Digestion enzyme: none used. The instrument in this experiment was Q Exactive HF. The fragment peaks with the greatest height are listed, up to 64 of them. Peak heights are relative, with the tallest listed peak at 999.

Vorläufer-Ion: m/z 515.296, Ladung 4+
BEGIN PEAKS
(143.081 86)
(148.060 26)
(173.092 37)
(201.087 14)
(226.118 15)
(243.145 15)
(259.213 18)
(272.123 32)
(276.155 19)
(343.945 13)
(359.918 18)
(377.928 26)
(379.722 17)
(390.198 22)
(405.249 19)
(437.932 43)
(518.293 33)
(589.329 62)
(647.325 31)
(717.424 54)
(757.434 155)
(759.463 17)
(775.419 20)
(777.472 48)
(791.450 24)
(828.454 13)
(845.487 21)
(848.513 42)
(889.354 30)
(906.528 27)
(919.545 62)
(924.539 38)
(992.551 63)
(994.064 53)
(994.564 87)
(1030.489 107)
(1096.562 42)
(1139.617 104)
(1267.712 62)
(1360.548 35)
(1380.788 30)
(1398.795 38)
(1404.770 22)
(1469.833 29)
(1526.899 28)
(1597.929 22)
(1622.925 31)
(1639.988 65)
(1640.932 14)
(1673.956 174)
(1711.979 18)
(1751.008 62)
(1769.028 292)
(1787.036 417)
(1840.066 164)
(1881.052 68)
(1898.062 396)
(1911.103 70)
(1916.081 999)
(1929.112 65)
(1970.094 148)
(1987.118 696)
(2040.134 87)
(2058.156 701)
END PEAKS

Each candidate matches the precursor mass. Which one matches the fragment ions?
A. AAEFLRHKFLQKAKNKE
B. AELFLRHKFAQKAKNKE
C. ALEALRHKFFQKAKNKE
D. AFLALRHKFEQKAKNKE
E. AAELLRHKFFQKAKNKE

Answer: E

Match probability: 99%
Interpreted peaks: 148.06: y1 +E | 276.16: y2 +K | 390.20: y3 +N | 518.29: y4 +K | 589.33: y5 +A | 717.42: y6 +K | 845.49: y7 +Q | 992.55: y8 +F | 1139.62: y9 +F | 1267.71: y10 +K | 1404.77: y11 +H | 1673.96: y13 +LR | 1787.04: y14 +L | 1916.08: y15 +E | 1987.12: y16 +A | 994.06: y16++ | 143.08: b2 +AA | 272.12: b3 +E | 791.45: b7 | 919.55: b8 +K | 1469.83: b12 | 1911.10: b16 | 828.45: y7-NH3 | 1769.03: y14-H2O | 1898.06: y15-H2O | 1970.09: y16-NH3 | 2058.16: prec | 173.09: AE-CO internal | 201.09: AE internal | 243.15: KN internal | 994.56: y16++ isotope